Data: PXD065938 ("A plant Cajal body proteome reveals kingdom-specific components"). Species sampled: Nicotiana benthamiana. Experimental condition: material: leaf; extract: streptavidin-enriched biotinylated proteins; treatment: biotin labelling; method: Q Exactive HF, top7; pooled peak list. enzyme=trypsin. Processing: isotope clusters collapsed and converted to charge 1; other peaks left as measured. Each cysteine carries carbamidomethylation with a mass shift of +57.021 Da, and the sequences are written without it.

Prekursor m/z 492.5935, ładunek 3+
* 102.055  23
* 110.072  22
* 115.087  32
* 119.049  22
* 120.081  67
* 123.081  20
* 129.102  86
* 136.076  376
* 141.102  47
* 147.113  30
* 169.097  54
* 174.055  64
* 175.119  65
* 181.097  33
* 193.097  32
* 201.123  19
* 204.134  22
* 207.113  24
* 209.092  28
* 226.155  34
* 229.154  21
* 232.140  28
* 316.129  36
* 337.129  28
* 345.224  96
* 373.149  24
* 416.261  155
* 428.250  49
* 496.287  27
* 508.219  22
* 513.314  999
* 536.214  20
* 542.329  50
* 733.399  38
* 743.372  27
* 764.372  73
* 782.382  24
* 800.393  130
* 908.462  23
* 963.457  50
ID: KPTTPW[+31.9898]GYPALGR, 90%
Modified residues: dioxidation on W6 | Formula: C68H102N18O19 | Calculated monoisotopic mass: 1474.7569 Da | Precursor error: +1.2 ppm | Matched intensity: 75% | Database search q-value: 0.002 | Observed mass: 1474.759 Da | Order not shown by the fragments: K1-P2, P5-W6
Explained peaks:
- y5+, 513.314
- immonium Y, 136.076
- y4+, 416.261
- b7+, 800.393
- y3+, 345.224
- y1+, 175.119
- internal-PA, 169.097
- b8+, 963.457
- b4+, 428.250
- internal-PA-CO, 141.102
- y7+, 733.399
- internal-PW[+31.9898], 316.129
- b2+, 226.155
- y2+, 232.140
- y5-NH3+, 496.287
- b6+, 743.372
- internal-PW[+31.9898]G, 373.149
- b7-H2O+, 782.382
- internal-PW[+31.9898]GY, 536.214